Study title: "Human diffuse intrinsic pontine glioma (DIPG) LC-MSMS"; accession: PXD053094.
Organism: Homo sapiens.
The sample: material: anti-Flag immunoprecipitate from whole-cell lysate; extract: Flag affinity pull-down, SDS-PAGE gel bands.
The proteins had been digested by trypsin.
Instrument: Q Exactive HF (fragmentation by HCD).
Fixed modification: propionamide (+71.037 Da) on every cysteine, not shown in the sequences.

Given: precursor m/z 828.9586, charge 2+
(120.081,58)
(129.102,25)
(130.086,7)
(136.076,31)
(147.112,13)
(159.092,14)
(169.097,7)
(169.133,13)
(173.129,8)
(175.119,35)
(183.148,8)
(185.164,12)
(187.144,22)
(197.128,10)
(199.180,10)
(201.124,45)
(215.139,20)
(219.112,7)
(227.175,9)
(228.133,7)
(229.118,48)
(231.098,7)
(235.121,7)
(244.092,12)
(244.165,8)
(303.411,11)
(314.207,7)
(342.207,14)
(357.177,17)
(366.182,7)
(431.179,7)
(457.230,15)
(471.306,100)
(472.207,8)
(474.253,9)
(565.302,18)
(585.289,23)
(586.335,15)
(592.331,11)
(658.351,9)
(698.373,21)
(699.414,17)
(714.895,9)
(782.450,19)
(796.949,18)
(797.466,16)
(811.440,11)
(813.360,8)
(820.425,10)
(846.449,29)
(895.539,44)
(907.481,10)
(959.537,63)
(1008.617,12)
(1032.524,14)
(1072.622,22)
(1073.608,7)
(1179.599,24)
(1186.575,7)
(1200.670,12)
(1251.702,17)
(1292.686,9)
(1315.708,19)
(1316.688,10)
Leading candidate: DLLDQILM[Oxidation]LDPAKR
Reliability: high
Modifications: oxidation on M8
Monoisotopic mass: 1655.8916 Da
Intensity explained: 58%
Cleavages seen: 10 of 13
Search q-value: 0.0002
From protein: Serine/threonine-protein kinase PRP4 homolog (PRP4K, Q13523)
Species: Homo sapiens
Neutral mass: 1655.903 Da
Order not fixed by the main ion series: D1-L2, P11-K13
Interpreted peaks: 169.097 = PA internal, 175.119 = y1+, 199.180 = LL-CO internal, 201.124 = a2+, 227.175 = LL internal, 229.118 = b2+, 244.092 = DQ internal, 314.207 = a3+, 342.207 = b3+, 357.177 = LDQ internal, 457.230 = b4+, 471.306 = y4+, 585.289 = b5+, 586.335 = y5+, 592.331 = y10-NH3++, 658.351 = y11++, 698.373 = b6+, 699.414 = y6+, 714.895 = y12++, 782.450 = y7-CH4SO+, 846.449 = y7+, 895.539 = y8-CH4SO+, 959.537 = y8+, 1008.617 = y9-CH4SO+, 1072.622 = y9+, 1200.670 = y10+, 1251.702 = y11-CH4SO+, 1315.708 = y11+